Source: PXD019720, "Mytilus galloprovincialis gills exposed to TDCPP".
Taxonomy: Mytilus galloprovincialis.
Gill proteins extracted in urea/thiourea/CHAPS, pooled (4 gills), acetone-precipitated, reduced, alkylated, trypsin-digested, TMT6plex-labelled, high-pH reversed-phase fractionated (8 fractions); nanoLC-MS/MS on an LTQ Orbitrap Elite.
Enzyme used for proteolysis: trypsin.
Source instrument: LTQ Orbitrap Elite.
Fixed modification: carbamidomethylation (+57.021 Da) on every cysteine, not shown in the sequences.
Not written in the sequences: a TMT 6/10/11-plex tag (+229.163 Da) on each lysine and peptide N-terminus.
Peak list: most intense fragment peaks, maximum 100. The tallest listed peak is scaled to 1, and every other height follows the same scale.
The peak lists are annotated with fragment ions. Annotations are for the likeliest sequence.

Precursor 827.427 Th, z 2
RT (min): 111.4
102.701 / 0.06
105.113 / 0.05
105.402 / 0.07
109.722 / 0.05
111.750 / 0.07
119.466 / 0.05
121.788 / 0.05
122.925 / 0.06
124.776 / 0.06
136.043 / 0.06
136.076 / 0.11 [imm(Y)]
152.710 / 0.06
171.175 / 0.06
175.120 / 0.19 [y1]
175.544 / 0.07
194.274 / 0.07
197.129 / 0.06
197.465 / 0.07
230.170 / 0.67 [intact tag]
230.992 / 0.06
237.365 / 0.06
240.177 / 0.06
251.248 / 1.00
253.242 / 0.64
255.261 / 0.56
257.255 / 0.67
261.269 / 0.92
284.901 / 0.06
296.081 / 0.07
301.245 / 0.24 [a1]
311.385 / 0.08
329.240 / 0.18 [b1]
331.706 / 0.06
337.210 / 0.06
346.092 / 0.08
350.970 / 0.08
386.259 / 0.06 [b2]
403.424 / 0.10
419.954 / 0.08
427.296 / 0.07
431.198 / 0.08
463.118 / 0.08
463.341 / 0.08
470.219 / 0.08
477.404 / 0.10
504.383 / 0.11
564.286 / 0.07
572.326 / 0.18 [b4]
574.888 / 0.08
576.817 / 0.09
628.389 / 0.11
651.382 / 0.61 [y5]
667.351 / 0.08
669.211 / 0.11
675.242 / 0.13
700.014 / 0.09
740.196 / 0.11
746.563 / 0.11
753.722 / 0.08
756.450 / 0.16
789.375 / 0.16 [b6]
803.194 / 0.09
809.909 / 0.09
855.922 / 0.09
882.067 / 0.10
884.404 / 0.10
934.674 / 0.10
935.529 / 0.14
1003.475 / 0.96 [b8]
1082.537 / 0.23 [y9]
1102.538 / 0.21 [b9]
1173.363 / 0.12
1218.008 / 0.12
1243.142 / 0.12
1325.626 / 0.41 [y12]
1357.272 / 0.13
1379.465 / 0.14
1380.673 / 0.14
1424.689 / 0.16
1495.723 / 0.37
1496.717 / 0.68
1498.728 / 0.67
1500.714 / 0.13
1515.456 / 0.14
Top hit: VGGEGCVDVIYTR
Assignment confidence: secure, 99%
Modifications: only the fixed ones; Molecular formula: C68[13C]4H117N18[15N]O23S; Monoisotopic mass: 1652.8395 Da; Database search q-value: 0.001; Observed mass: 1652.839 Da; Order not shown by the fragments: G3-E4, G5-C6, V7-D8, I10-T12